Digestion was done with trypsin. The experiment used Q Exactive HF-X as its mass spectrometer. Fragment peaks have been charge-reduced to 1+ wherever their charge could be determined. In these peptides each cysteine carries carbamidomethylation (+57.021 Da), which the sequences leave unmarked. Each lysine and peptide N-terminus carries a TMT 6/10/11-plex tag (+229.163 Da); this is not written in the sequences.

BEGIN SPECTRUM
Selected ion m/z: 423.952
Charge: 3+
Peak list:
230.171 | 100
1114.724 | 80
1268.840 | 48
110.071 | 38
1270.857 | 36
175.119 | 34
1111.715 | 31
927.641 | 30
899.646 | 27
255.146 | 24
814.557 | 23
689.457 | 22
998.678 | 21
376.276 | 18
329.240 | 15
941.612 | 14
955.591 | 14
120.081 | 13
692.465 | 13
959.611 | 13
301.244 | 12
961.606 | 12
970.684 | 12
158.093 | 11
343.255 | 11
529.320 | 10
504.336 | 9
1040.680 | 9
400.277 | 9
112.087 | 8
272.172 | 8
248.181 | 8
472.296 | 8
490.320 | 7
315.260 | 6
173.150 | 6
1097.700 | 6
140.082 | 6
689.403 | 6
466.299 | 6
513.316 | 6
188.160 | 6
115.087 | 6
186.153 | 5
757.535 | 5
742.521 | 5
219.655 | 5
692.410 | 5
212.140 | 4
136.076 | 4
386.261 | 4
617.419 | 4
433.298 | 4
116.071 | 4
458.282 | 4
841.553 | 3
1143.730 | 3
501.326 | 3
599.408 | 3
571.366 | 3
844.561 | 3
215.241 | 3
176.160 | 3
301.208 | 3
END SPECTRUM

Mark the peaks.
175.119 = y1 +R, 272.172 = y2 +P, 513.316 = y5 +GLA, 941.612 = y7 +AK, 329.240 = b1 +V, 400.277 = b2 +A, 757.535 = b3 +K, 814.557 = b4 +G, 927.641 = b5 +L, 998.678 = b6 +A, 158.093 = y1-NH3, 255.146 = y2-NH3, 301.244 = a1, 899.646 = a5, 970.684 = a6, 599.408 = internal AKGL, 112.087 = immonium R-NH3, 230.171 = intact tag

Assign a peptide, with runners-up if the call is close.
VAKGLAPR - almost certain, 99%

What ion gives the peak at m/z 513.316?
The ion y5 accounts for m/z 513.316: the last 5 residues (GLAPR), charge 1+.

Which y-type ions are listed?
y1, y2, y5 and y7.

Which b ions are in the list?
b1, b2, b3, b4, b5 and b6.

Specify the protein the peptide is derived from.
FYVE, RhoGEF and PH domain-containing protein 1 (FGD1, P98174), residues 194 to 201.